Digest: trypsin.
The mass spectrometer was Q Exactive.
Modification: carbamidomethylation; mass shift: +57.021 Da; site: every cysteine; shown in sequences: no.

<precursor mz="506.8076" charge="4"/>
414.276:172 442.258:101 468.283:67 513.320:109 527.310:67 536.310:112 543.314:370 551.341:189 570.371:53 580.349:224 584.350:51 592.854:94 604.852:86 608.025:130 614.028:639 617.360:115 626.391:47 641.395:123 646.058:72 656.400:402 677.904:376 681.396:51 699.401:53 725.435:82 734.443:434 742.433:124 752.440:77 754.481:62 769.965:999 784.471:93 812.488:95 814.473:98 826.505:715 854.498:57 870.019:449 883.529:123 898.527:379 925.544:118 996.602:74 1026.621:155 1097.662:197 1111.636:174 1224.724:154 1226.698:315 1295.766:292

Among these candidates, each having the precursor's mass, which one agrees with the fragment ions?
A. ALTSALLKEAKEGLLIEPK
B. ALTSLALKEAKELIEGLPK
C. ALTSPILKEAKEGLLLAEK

B
Per candidate, the matched b and y ions number 12 for A, 15 for B and 5 for C.

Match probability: 99%
Peak assignments:
414.276: y_4+
543.314: y_5+
656.400: y_6+
898.527: y_8+
1026.621: y_9+
1097.662: y_10+
1226.698: y_11+
677.904: y_12++
734.443: y_13++
769.965: y_14++
826.505: y_15++
551.341: y_15+++
870.019: y_16++
580.349: y_16+++
614.028: y_17+++
604.852: y_11-H2O++
725.435: y_13-H2O++
468.283: b_5-H2O+